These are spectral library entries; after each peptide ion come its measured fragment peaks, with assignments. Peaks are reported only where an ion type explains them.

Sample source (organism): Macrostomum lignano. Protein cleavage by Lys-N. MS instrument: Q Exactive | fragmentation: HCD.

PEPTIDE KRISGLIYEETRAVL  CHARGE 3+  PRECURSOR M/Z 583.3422
mz[102.0555] = 7 [imm E]
mz[132.1022] = 20 [y1]
mz[136.0759] = 100 [imm Y]
mz[265.1185] = 18 [int(YE-CO)]
mz[293.1134] = 15 [int(YE)]
mz[328.2163] = 19 [b6^2+]
mz[384.7587] = 13 [b7^2+]
mz[458.3086] = 7 [y4]
mz[542.3415] = 14 [b5]
mz[559.3571] = 42 [y5]
mz[627.4309] = 39 [a6]
mz[638.4005] = 7 [b6-NH3]
mz[655.4260] = 93 [b6]
mz[670.3892] = 6 [y6-H2O]
mz[688.3998] = 57 [y6]
mz[723.9084] = 15 [b12^2+]
mz[740.5151] = 38 [a7]
mz[759.4266] = 16 [b13^2+]
mz[768.5100] = 48 [b7]
mz[799.4315] = 13 [y7-H2O]
mz[808.9611] = 7 [b14^2+]
mz[817.4424] = 71 [y7]
mz[931.5752] = 6 [b8]
mz[980.5060] = 74 [y8]
Confidence in the match: very strong, 99%